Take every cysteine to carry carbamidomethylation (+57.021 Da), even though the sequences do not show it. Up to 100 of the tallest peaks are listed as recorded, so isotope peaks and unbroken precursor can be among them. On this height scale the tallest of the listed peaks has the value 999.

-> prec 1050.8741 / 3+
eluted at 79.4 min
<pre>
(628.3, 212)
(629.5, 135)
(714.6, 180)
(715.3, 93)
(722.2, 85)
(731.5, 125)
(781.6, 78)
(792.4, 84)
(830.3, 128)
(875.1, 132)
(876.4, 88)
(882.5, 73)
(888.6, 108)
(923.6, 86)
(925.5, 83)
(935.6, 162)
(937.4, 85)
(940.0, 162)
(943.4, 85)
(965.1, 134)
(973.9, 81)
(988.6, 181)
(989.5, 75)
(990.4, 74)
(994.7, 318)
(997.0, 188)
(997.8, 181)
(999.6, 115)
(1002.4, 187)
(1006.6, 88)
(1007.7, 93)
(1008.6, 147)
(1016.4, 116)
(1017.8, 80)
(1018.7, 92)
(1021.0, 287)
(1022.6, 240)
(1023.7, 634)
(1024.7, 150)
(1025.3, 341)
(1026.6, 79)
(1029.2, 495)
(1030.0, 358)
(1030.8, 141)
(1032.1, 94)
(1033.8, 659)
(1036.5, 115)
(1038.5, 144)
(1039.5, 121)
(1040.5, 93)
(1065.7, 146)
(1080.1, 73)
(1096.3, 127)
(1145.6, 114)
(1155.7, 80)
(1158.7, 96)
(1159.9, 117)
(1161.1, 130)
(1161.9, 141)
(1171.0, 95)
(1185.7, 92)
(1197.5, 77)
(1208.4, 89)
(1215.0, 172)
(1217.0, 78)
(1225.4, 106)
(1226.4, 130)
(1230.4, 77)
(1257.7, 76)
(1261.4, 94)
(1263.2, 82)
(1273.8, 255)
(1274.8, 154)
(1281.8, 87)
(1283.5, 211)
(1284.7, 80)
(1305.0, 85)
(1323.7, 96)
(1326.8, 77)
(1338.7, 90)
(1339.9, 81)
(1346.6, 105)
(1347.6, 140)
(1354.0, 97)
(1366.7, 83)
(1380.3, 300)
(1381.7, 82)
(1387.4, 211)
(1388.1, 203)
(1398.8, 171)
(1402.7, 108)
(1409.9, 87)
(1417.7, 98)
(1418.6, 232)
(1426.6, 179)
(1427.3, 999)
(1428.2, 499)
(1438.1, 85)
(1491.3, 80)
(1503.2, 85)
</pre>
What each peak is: y17(2+) = 940.0, y23(2+) = 1346.6, y26(3+) = 994.7, b9 = 1038.5, b16(2+) = 923.6, b20(2+) = 1145.6, b9 M+1 = 1039.5
Best hit: AVGACRIFYHPETTQ(+0.98)LMILSASEATVKR (prob. 20%); alternatively AVGACR(+0.98)IFYHPETTQLMILSASEATVKR (prob. 15%)
The site of the modification is ambiguous.
Measured neutral mass: 3149.600 Da

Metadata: The biological material was derived from Mus musculus. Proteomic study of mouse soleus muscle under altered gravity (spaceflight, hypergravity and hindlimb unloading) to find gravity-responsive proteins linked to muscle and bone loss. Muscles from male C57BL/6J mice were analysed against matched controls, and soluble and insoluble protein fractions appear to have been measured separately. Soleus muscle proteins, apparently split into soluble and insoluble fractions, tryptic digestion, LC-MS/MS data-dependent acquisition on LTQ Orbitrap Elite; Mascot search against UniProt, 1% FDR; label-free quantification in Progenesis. Recorded for this sample: strain: C57BL/6J; material: soleus muscle; treatment: hindlimb unloading. Protein cleavage by trypsin. Instrument: LTQ Orbitrap Elite. Expect fragment mass errors of up to 0.5 m/z.